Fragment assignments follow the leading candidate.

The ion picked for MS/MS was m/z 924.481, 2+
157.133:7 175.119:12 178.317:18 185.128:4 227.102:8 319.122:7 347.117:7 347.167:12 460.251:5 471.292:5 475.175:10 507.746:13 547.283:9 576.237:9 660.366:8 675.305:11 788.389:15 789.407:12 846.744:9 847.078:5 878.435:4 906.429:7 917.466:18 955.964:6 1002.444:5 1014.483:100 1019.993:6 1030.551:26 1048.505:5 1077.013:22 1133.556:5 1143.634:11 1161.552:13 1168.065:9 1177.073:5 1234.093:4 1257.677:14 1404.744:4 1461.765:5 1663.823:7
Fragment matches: y(1) +R (175.12); y(4) +AVD (460.25); y(5) +S (547.28); y(6) +L (660.37); y(7) +E (789.41); y(8) +Q (917.47); y(9) +L (1030.55); y(10) +L (1143.63); y(11) +N (1257.68); y(12) +F (1404.74); y(13) +G (1461.77); y(15) +SD (1663.82); b(2) +AI (185.13); a(2) (157.13)
Sequence: AISDGFNLLQELSAVDR
ID confidence: 99%
Modifications: none
Formula: C80H130N22O28
Share of listed intensity explained: 31%
Backbone bonds with an ion: 12 of 16
Another precursor seems to contribute: C[+57.0215]WQLGDKNPISFIHDVGAGGLSNAFPELVNDGDR (4+, m/z 925.45): b(2) (347.12); y(3) (347.17); b(3) (475.18); y(5) (576.24); y(6) (675.31); y(7) (788.39); b(8) (1002.44); y(9) (1014.48); y(10) (1161.55)

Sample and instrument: Sample details: organism: Homo sapiens; method: Orbitrap Fusion Lumos, trypsin digest, EThcD. Protease: trypsin. Fragmentation was done with HCD.